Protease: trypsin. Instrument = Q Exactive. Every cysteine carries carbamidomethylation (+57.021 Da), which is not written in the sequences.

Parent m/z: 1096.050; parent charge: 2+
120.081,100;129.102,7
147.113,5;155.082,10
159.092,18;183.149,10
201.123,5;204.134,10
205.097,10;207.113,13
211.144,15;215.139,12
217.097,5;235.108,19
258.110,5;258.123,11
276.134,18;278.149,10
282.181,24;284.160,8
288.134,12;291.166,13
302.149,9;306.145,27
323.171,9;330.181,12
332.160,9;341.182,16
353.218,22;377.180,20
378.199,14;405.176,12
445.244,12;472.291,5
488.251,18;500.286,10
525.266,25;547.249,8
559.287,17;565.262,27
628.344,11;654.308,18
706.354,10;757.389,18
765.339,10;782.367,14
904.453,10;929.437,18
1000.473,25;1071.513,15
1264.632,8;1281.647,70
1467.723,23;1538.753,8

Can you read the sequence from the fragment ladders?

Precursor (2+) at m/z 1096.050: neutral mass 2190.085 Da.

Here is the y series, read from the C-terminus and starting from water plus a proton (19.018):
y1 147.113: +128.095 = K
y2 204.134: +57.021 = G
y3 291.166: +87.032 = S
y4 378.199: +87.033 = S
y5 525.266: +147.067 = F
y6 654.308: +129.042 = E
y7 782.367: +128.059 = Q
y8 929.437: +147.070 = F
y9 1000.473: +71.036 = A
y10 1071.513: +71.040 = A
y12 1281.647: +210.134 = possibly L/I + P (order not shown)
y13 1467.723: +186.076 = W
y14 1538.753: +71.030 = A
Between the last y ion and the whole peptide (MH+): 652.34 = residues left unassigned

Combined: <gap 652.34>AW<gap 210.134>AAFQEFSSGK. These steps give only the mass of each gap.

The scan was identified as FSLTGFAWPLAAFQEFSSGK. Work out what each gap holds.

FSLTGF weighs 652.322, for the gap of 652.34.
PL weighs 210.137, for the gap of 210.134.
Total: 2190.079 Da calculated, 2190.085 Da from the precursor.

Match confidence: 99%
Identified fragments: 120.081 is immonium F, 1281.647 is y12, 306.145 is internal TGF, 525.266 is y5, 1000.473 is y9, 282.181 is internal PLA, 1467.723 is y13, 353.218 is internal PLAA, 377.180 is internal TGFA, 235.108 is b2, 929.437 is y8, 276.134 is internal FQ, 654.308 is y6, 159.092 is immonium W, 488.251 is b5-H2O, 1071.513 is y10, 211.144 is internal PL, 782.367 is y7, 378.199 is y4, 291.166 is y3, 207.113 is a2, 405.176 is internal FQE, 330.181 is b3-H2O, 288.134 is internal TGF-H2O, 215.139 is internal LT, 628.344 is internal PLAAFQ, 258.123 is internal AW, 706.354 is b7-H2O, 183.149 is internal PL-CO, 204.134 is y2, 205.097 is internal GF, 500.286 is internal PLAAF, 765.339 is y7-NH3, 1538.753 is y14, 129.102 is y1-H2O, 147.113 is y1, 258.110 is internal QE, 217.097 is b2-H2O, 201.123 is internal SL